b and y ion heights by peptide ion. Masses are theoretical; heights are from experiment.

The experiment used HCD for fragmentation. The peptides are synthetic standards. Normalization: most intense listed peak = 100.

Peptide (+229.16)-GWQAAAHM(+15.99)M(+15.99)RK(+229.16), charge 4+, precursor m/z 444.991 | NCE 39
266.692 7 y2++
287.192 33 b1
321.840 7 y5+++
340.210 4 y3++
345.519 5 y6+++
369.198 4 y7+++
376.276 18 y1
413.727 7 y4++
473.271 96 b2
482.257 16 y5++
517.775 22 y6++
553.294 18 y7++
588.813 11 y8++
601.330 100 b3
672.367 36 b4
743.404 11 b5
814.441 5 b6

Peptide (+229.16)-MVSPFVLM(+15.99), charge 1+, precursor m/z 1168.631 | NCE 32
166.053 3 y1
279.137 7 y2
361.211 37 b1
378.206 3 y3
460.279 62 b2
547.311 100 b3
622.327 17 y5
644.364 3 b4
709.359 4 y6
791.432 71 b5
890.501 91 b6
1003.585 49 b7

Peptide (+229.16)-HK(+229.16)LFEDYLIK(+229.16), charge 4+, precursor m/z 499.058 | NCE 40
184.118 1 b1++
245.184 1 y2++
279.862 1 b3+++
362.747 17 b2++
367.229 4 b1
376.276 50 y1
410.241 2 b6+++
419.289 18 b3++
489.360 47 y2
492.823 10 b4++
557.345 10 b5++
602.444 7 y3
614.858 100 b6++
696.390 8 b7++
1228.709 1 b6

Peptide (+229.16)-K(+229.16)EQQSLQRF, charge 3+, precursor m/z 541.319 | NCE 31
166.086 20 y1
294.218 10 b1++
358.739 60 b2++
422.768 40 b3++
486.798 60 b4++
530.314 80 b5++
586.856 100 b6++
650.362 50 y5
650.885 100 b7++
778.421 30 y6
906.479 50 y7
1035.522 20 y8

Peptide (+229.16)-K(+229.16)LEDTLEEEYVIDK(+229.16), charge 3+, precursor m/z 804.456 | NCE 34
294.218 3 b1++
350.760 3 b2++
376.276 66 y1
415.281 10 b3++
472.794 72 b4++
491.303 51 y2
523.318 31 b5++
579.860 30 b6++
587.428 4 b1
604.387 68 y3
644.382 57 b7++
700.512 1 b2
703.455 34 y4
708.903 57 b8++
773.424 100 b9++
829.555 2 b3
854.956 33 b10++
866.518 17 y5
904.490 11 b11++
944.582 4 b4
961.032 1 b12++
995.561 7 y6
1018.546 2 b13++
1045.629 2 b5
1124.604 5 y7
1158.714 2 b6
1253.646 3 y8
1287.756 2 b7
1416.799 1 b8
1467.778 1 y10
1545.841 1 b9